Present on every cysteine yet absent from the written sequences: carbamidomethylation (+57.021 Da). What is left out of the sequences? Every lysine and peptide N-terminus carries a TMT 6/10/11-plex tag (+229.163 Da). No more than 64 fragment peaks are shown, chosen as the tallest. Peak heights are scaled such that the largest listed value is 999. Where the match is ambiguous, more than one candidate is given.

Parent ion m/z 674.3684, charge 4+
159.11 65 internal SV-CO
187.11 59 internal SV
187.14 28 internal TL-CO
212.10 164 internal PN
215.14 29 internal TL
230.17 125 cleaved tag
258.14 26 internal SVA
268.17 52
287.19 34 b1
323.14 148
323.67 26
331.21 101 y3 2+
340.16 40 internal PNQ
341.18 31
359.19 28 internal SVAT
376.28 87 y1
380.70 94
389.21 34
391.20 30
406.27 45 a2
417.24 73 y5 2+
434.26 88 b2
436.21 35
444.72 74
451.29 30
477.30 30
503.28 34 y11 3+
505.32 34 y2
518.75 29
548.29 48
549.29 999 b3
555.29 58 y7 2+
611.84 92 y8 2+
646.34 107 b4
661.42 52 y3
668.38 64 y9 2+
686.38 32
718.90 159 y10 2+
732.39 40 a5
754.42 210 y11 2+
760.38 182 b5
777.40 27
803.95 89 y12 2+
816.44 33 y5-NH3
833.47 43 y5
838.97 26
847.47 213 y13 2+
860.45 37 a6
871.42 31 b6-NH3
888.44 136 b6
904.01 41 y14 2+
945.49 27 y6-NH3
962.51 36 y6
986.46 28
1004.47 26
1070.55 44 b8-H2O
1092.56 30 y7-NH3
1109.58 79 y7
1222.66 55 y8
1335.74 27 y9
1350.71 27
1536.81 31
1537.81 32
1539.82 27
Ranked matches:
* GFDPNQLSVATLLFEGDREK 99%
Mods: only the fixed ones
Monoisotopic mass: 2693.4430 Da
Precursor mass error: +0.5 ppm
Explained intensity: 81%
Backbone bonds with an ion: 18 of 19
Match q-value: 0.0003
Species: Homo sapiens

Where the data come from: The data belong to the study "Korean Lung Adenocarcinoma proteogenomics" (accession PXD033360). The biological material was derived from Homo sapiens. Experimental condition: material: lung tissue; clinical group: never-smoker lung adenocarcinoma without EGFR or ALK alteration; extract: tryptic peptides, high-pH reversed-phase fraction, global proteome; fraction: 6. The peptides come from proteins digested with trypsin. Fragmentation: HCD; instrument: Q Exactive.